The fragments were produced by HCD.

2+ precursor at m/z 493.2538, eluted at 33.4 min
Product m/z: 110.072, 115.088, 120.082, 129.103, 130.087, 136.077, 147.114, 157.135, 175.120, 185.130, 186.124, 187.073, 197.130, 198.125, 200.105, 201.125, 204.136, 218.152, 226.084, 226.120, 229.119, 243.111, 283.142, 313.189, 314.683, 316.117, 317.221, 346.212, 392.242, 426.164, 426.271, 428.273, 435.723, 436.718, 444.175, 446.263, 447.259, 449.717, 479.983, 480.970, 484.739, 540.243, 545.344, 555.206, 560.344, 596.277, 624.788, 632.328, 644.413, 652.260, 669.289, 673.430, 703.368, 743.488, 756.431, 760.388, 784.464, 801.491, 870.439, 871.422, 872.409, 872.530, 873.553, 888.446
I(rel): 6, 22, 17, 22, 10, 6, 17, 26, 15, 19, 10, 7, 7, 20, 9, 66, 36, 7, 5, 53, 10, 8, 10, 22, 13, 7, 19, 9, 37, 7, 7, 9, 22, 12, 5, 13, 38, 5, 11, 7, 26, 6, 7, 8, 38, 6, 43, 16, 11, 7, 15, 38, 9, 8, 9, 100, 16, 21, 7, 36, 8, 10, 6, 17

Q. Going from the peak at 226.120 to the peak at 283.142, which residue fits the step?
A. Gap: 57.022 | Match: glycine (G) | Residue mass: 57.021

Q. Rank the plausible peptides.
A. PQGAGEEIGK
Probability correct: 99%
Alternatives: none

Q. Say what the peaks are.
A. 129.103 is y1-18 | 130.087 is y1-17 | 147.114 is y1 | 186.124 is y2-18 | 198.125 is a2 | 204.136 is y2 | 226.120 is b2 | 283.142 is b3 | 316.117 is internal GEE | 317.221 is y3 | 435.723 is y9-18^2+ | 446.263 is y4 | 484.739 is precursor-17^2+ | 540.243 is b6 | 632.328 is y6 | 652.260 is b7-17 | 669.289 is b7 | 703.368 is y7 | 760.388 is y8 | 870.439 is y9-18 | 871.422 is y9-17 | 888.446 is y9

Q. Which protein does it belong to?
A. Protocadherin beta-5 (PCDHB5, Q9Y5E4), residues 775 to 784.

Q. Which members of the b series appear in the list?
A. b2, b3, b6 and b7.

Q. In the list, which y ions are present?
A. y1, y2, y3, y4, y6, y7, y8 and y9.